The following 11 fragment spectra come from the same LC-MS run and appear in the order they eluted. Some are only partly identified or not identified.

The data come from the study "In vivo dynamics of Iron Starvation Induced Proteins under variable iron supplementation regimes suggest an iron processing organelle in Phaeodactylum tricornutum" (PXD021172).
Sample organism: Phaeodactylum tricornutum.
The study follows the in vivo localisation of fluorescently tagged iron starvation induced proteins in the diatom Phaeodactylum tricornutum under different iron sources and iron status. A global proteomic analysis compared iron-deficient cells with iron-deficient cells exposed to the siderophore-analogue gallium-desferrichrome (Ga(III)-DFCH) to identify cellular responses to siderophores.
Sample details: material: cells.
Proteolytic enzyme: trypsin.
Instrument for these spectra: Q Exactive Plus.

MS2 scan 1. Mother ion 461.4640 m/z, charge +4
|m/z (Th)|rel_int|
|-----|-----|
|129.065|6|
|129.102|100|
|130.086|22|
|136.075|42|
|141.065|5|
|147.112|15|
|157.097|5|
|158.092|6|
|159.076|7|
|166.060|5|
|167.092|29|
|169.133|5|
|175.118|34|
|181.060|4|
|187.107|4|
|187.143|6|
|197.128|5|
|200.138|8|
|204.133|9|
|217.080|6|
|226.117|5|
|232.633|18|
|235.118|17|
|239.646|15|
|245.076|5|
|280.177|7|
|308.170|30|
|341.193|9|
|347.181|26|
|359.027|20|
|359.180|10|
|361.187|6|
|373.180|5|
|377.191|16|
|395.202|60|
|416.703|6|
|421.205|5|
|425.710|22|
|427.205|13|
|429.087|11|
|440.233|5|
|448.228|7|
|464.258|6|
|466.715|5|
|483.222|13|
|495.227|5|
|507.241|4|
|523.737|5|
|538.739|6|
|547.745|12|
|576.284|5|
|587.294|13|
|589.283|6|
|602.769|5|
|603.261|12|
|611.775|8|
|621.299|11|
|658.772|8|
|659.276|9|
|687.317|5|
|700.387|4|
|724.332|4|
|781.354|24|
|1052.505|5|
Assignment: (cam)-HLSPEQEDEQDFRR - 40%; or H(cam)LSPEQEDEQDFRR - 30%
Positional isomers that this scan does not fully resolve.
Ion assignments, taking the likeliest candidate:
mz,ion
158.092,y1-NH3
167.092,a1
175.118,y1
239.646,y3++
280.177,a2
308.170,b2
361.187,y5++
377.191,b3-H2O
395.202,b3
416.703,y6-H2O++
425.710,y6++
483.222,y7++
538.739,y8-H2O++
547.745,y8++
576.284,y4-NH3
602.769,y9-H2O++
603.261,y9-NH3++
611.775,y9++
621.299,b5

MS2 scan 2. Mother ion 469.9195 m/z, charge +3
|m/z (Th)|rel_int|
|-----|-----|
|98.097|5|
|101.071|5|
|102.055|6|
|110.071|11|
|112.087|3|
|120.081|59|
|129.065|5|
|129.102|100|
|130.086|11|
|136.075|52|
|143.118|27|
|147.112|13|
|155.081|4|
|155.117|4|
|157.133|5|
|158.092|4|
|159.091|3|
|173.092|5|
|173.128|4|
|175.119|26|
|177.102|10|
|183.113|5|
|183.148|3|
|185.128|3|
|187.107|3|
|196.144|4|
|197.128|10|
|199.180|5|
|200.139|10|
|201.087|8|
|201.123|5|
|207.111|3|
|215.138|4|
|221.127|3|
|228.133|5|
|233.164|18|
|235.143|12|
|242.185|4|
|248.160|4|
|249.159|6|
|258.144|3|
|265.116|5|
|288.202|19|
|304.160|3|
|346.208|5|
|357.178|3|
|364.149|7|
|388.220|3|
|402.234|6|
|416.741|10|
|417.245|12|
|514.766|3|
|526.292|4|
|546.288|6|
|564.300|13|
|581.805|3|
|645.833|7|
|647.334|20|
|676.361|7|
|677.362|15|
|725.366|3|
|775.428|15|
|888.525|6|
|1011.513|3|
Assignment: (cam)-VAEYLKTELER - 65%
Ion assignments:
mz,ion
102.055,immonium E
112.087,immonium R-NH3
129.102,a1
136.075,immonium Y
158.092,y1-NH3
173.092,AE-CO internal
175.119,y1
200.139,a2
201.087,AE internal
228.133,b2
242.185,LK internal
304.160,y2
357.178,b3
364.149,AEY internal
388.220,y6++
417.245,y3
526.292,y8++
546.288,y4
581.805,y9-H2O++
647.334,y5
775.428,y6

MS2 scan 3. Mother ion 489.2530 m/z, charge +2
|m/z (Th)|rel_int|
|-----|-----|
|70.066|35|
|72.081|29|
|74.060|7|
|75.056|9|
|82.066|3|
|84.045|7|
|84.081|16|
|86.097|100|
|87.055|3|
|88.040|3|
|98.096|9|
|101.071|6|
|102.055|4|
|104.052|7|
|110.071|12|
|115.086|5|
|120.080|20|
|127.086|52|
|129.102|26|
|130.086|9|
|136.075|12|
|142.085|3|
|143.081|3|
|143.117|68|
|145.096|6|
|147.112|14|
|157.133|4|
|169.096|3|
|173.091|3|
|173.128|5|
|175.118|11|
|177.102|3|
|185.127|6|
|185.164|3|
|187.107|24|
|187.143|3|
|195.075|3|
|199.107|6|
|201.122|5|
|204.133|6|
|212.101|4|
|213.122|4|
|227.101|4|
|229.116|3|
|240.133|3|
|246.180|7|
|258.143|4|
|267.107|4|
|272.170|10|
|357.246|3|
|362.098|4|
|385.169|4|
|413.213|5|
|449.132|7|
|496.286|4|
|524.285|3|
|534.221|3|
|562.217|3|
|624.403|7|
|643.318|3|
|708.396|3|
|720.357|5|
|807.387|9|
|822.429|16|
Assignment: (cam)-ISMDDIVK - 55%
Ion assignments:
mz,ion
72.081,immonium V
84.081,immonium K-NH3
86.097,immonium L/I
88.040,immonium D
104.052,immonium M
129.102,y1-H2O
130.086,y1-NH3
143.117,a1
147.112,y1
240.133,b2-H2O
246.180,y2
258.143,b2
362.098,MDD internal
449.132,SMDD internal
720.357,y6
807.387,y7

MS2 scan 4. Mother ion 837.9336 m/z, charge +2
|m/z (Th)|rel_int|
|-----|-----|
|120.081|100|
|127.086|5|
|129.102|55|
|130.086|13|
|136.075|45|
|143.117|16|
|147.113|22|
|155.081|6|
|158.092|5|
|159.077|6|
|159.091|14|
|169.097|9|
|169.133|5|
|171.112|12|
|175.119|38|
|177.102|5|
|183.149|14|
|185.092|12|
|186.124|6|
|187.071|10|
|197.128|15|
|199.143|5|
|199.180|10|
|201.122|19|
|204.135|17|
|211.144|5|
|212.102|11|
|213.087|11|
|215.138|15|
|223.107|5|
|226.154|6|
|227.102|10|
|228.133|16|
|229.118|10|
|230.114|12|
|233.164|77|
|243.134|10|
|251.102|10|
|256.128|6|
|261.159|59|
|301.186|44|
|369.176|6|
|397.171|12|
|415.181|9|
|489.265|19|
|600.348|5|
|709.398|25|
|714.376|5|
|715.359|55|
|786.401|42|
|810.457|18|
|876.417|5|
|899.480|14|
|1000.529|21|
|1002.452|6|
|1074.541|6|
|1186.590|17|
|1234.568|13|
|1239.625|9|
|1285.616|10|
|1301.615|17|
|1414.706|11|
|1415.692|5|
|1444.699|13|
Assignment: no reliable match

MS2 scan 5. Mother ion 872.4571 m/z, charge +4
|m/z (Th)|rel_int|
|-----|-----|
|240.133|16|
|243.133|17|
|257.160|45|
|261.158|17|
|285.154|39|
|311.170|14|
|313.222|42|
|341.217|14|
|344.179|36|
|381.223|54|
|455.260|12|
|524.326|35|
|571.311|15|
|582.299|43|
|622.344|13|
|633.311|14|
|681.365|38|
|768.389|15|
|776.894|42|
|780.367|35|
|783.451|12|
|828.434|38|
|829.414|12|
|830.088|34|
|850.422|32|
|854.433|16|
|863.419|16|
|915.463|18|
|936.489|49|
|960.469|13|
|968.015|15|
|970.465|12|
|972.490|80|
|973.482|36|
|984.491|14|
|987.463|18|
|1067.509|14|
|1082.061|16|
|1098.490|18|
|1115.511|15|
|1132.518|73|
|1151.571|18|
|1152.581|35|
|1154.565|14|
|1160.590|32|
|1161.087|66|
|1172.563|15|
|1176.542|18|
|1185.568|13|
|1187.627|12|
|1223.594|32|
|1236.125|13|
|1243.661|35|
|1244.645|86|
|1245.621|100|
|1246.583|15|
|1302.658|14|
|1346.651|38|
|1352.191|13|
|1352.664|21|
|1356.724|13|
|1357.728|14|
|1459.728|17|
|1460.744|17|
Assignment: LGGLTELVTN(deam)PAGTENRPLPPILC(cam)GSFVSNPHK - 20%; or LGGLTELVTNPAGTEN(deam)RPLPPILC(cam)GSFVSNPHK - 15%
Positional isomers that this scan does not fully resolve.
Ion assignments, taking the likeliest candidate:
mz,ion
243.133,EL internal
313.222,a4
341.217,b4
344.179,LTE internal
381.223,y3
571.311,b6
582.299,y5
681.365,y6
768.389,y14-NH3++
776.894,y14++
783.451,b8
828.434,y7
830.088,y23+++
854.433,b17-NH3++
915.463,y8
968.015,b19++
972.490,y9
1115.511,y10-NH3
1132.518,y10
1151.571,y21-H2O++
1160.590,y21++
1161.087,y21++ 13C
1236.125,y23-NH3++
1244.645,y23++
1245.621,y11
1352.664,y25++

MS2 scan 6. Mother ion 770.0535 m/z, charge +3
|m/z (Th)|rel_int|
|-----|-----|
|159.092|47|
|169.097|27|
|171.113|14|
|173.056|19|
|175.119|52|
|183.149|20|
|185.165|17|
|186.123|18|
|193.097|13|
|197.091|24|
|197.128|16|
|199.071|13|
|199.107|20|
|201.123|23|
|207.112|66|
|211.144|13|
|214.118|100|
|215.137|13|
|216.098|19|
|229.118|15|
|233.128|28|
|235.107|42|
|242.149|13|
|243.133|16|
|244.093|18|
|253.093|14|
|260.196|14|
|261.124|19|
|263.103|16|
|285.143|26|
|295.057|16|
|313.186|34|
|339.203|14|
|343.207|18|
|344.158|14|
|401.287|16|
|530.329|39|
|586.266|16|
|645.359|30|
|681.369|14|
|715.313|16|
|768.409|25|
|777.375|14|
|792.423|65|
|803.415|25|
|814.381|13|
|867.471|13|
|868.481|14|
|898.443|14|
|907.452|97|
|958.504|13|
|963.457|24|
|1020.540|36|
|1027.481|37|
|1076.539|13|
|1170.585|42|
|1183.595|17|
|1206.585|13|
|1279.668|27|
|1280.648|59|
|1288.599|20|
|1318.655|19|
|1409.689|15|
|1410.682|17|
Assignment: VNVAVDHYEPYIDFDELIR as its M+1 isotope - 90%
PTMs: none; Monoisotopic mass: 2306.1219 Da; Share of listed intensity explained: 54%; From protein: DRTGG domain-containing protein (PHATRDRAFT_50625, B7GER1)
Ion assignments:
mz,ion
171.113,VA internal
175.119,y1
186.123,a2
197.091,b2-NH3
201.123,ID-CO internal
214.118,b2
215.137,EL-CO internal
229.118,ID internal
233.128,PY-CO internal
235.107,DF-CO internal
243.133,EL internal
253.093,DH internal
261.124,PY internal
263.103,DF internal
313.186,b3
401.287,y3
530.329,y4
645.359,y5
792.423,y6
898.443,b8
907.452,y7
1020.540,y8
1027.481,b9
1183.595,y9
1280.648,y10
1409.689,y11
1410.682,y11 13C

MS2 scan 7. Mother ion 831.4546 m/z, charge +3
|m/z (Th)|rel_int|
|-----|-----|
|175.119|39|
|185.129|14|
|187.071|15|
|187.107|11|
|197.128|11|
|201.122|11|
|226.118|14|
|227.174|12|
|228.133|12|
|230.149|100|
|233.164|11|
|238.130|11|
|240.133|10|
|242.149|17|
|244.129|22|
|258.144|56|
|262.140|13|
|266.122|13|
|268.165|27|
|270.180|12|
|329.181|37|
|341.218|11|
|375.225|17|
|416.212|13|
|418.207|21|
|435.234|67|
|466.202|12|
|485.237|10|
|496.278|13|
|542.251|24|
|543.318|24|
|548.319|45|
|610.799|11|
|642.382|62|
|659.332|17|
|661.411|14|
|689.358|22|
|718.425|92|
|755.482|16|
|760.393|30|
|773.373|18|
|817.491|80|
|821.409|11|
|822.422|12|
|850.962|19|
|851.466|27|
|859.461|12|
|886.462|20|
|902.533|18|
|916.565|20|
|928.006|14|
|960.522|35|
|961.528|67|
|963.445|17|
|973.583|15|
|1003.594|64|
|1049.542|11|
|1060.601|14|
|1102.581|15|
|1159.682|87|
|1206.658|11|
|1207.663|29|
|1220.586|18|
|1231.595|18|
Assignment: (cam)-TVASSGVGGLYNGIGVSVVGIIPYR - 70%
Ion assignments:
mz,ion
175.119,y1
187.107,VS internal
226.118,SGV-H2O internal
227.174,II internal
228.133,GGL internal
230.149,a2
240.133,b2-H2O
244.129,SGV internal
258.144,b2
270.180,IGV internal
329.181,b3
416.212,b4
418.207,y3-NH3
435.234,y3
485.237,b5-H2O
542.251,b6-H2O
543.318,y10-NH3++
548.319,y4
659.332,b7
718.425,y6
773.373,b9
817.491,y7
886.462,b10
916.565,y8
1003.594,y9
1159.682,y11
1220.586,b13

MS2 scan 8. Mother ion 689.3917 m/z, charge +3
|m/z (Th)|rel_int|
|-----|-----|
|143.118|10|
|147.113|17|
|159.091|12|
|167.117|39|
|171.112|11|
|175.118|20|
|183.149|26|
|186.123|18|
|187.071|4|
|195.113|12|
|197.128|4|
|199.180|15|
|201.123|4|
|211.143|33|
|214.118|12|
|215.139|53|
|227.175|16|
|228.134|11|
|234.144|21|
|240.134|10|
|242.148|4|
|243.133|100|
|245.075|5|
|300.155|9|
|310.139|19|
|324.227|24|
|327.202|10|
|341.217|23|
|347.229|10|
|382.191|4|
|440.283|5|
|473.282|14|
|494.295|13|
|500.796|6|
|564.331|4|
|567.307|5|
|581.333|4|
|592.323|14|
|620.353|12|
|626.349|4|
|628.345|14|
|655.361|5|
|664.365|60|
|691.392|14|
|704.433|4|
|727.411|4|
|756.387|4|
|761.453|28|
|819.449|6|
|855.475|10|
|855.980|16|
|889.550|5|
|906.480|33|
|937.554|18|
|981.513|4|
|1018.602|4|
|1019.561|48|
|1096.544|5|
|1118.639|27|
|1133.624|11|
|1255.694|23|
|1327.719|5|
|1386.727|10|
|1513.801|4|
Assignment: IEIPILMHVISAQFGLQR as its M+1 isotope - 98%
PTMs: none; Monoisotopic mass: 2064.1554 Da; Share of listed intensity explained: 44%; From protein: PCI domain-containing protein (PHATRDRAFT_522, B7G7V4)
Ion assignments:
mz,ion
175.118,y1
215.139,a2
243.133,b2
324.227,IPI internal
382.191,LMH internal
473.282,y4
592.323,PILMH internal
620.353,y5
628.345,y11++
691.392,PILMHV internal
819.449,y7
855.475,y15++
855.980,y15++ 13C
906.480,y8
1019.561,y9
1118.639,y10
1255.694,y11
1386.727,y12

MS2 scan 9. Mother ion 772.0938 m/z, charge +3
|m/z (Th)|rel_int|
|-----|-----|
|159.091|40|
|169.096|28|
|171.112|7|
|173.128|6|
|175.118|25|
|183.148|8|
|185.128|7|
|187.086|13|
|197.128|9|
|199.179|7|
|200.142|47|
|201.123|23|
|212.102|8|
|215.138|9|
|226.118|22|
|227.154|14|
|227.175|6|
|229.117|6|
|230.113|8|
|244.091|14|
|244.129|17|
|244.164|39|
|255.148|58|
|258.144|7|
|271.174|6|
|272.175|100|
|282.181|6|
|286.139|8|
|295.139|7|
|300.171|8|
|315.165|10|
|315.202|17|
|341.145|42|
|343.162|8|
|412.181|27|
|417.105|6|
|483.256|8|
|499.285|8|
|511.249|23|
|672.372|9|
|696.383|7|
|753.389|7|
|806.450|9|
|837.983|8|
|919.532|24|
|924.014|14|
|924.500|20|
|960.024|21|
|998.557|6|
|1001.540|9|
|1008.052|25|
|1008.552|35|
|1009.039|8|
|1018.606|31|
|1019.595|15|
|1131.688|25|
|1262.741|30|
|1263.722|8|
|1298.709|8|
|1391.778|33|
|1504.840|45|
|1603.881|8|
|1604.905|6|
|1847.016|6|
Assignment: WLPAGDAVLEMIVLH(cam)LPSPAK - 75%
Ion assignments:
mz,ion
159.091,immonium W
169.096,PA internal
171.112,AV internal
201.123,y2-NH3
226.118,PAG internal
244.091,AGD internal
272.175,a2
282.181,LPA internal
286.139,DAV internal
300.171,b2
315.202,y3
341.145,PAGD internal
343.162,GDAV internal
412.181,PAGDA internal
499.285,y5
511.249,PAGDAV internal
672.372,y19+++
696.383,y12++
806.450,y7
837.983,y15++
919.532,y8
924.014,y17++
1008.052,y19++
1008.552,y19++ 13C
1018.606,y9
1131.688,y10
1262.741,y11
1391.778,y12
1504.840,y13
1847.016,y17

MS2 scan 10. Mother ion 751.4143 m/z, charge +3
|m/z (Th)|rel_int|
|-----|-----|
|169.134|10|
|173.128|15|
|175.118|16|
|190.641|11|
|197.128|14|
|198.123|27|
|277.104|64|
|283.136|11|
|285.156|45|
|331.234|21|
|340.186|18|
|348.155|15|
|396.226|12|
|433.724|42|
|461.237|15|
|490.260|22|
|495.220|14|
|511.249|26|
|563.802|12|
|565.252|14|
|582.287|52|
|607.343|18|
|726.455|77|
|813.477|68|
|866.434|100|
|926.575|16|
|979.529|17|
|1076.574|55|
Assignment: (cam)-INPELGNAIFEALSPGAGILAK - 35%
Ion assignments:
mz,ion
285.156,b2
331.234,y3
340.186,PEL internal
348.155,FEA internal
396.226,PGAGI internal
461.237,AIFE internal
511.249,b4
582.287,PELGNA internal
726.455,y8
813.477,y9
866.434,b8
926.575,y10
979.529,b9

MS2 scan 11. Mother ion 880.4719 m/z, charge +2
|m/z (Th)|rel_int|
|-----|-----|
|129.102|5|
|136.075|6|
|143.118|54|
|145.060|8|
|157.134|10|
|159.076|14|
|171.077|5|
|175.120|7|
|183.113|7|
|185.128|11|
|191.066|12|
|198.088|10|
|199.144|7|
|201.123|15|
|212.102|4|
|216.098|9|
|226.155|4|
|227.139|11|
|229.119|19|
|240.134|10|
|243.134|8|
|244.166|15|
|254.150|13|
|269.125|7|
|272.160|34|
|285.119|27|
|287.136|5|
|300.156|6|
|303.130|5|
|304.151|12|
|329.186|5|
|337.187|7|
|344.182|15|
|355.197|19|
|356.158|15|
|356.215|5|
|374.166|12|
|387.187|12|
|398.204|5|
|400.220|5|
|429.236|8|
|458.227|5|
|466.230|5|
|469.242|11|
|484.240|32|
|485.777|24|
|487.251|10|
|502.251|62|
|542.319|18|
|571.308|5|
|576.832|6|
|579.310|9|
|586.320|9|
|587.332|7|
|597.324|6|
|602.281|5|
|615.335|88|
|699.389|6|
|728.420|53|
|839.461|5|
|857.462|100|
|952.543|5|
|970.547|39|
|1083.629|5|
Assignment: (cam)-ITTELIEIISGASALDG - 75%
Ion assignments:
mz,ion
143.118,a1
145.060,SG internal
157.134,AL-CO internal
159.076,AS internal
183.113,IS-H2O internal
185.128,AL internal
191.066,y2
198.088,SGA-H2O internal
201.123,IS internal
216.098,SGA internal
229.119,LD internal
243.134,EL internal
244.166,a2
254.150,b2-H2O
272.160,b2
287.136,GASA internal
300.156,ALD internal
303.130,SGAS internal
304.151,y3
344.182,TEL internal
355.197,b3-H2O
387.187,SALD internal
484.240,b4-H2O
502.251,b4
597.324,b5-H2O
615.335,b5
728.420,b6
857.462,b7
952.543,b8-H2O
970.547,b8
1083.629,b9